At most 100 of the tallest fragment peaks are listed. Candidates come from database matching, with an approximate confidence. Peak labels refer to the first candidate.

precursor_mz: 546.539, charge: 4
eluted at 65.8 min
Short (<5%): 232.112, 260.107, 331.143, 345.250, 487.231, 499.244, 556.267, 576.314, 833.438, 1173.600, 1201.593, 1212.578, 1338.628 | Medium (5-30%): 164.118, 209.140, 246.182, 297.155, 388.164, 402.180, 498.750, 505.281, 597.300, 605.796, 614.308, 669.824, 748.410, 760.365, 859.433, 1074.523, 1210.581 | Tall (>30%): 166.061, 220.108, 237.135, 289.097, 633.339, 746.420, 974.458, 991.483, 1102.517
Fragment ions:
m/z 246.182: y(2) +VK
m/z 345.250: y(3) +V
m/z 505.281: y(4) +C(cam)
m/z 576.314: y(5) +A
m/z 633.339: y(6) +G
m/z 746.420: y(7) +L
m/z 237.135: b(2) +VH
m/z 833.438: b(7)
m/z 498.750: b(8)++ +Y
m/z 1210.581: b(10) +VD
m/z 605.796: b(10)++
m/z 1338.628: b(11) +Q
m/z 669.824: b(11)++
m/z 209.140: a(2)
m/z 232.112: int(C(cam)V-CO)
m/z 260.107: int(C(cam)V)
m/z 289.097: int(GAC(cam))
m/z 331.143: int(AC(cam)V)
m/z 388.164: int(GAC(cam)V)
m/z 402.180: int(LGAC(cam))
m/z 597.300: int(PDRLD)
m/z 760.365: int(PDRLDY)
Interpretation: VHPDRLDYVDQVLGAC(cam)VVK
Estimated confidence: very strong
Modified residues: carbamidomethylation on C16
Molecular formula: C96H155N27O29S
Calculated monoisotopic mass: 2182.1205 Da
Bond coverage: 11 of 18
Order taken from the database: V1-H2, P3-D7, V9-D10, V18-K19

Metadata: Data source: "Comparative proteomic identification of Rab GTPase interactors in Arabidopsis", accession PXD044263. Biological source: Arabidopsis thaliana. The sample: strain: Col-0; material: roots; treatment: naphthyl acetic acid; dose: 5 µM; time: 3 days after treatment (17 days growth); medium: 0.3x Murashige and Skoog, 1% sucrose, liquid; extract: anti-GFP co-immunoprecipitation of crosslinked microsomes. Proteins were subjected to digestion with trypsin. The mass spectrometer used for acquisition was Q Exactive.